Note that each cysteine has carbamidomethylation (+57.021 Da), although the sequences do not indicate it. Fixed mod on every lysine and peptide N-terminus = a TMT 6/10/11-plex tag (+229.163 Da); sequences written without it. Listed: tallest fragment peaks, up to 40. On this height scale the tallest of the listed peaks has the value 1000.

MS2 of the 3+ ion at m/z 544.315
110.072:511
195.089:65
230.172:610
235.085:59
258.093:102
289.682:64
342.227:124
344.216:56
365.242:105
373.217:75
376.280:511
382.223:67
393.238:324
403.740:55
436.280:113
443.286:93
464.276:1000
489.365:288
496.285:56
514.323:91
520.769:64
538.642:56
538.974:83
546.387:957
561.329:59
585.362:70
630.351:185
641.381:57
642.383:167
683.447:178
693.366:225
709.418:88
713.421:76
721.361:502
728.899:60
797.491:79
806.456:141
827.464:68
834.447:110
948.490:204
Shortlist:
1) YAPCINHGLK 99%
Formula: C68[13C]8H121N17[15N]2O18S | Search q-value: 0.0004 | Taxon: Desulfitobacterium hafniense | Precursor neutral mass: 1629.923 Da | Specificity: one end was not made by the enzyme | Order taken from the database: none
Peak annotations: [(110.072, "Imm-H"), (195.089, "HG internal"), (230.172, "intact tag"), (258.093, "PC internal"), (342.227, "y4^2"), (365.242, "a1"), (376.280, "y1"), (393.238, "b1"), (436.280, "a2"), (464.276, "b2"), (489.365, "y2"), (538.642, "precursor-NH3^3"), (538.974, "precursor-NH3^3+i"), (546.387, "y3"), (561.329, "b3"), (683.447, "y4"), (693.366, "a4"), (721.361, "b4"), (797.491, "y5"), (806.456, "a5"), (834.447, "b5"), (948.490, "b6")]

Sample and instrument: Sample organism: Desulfitobacterium hafniense DCB-2. Conditions of this sample: strain: DCB-2; material: cells; extract: OFF-Gel peptide fraction; fraction: 12. Digestion was done with trypsin. Measured on Orbitrap Fusion Lumos (HCD).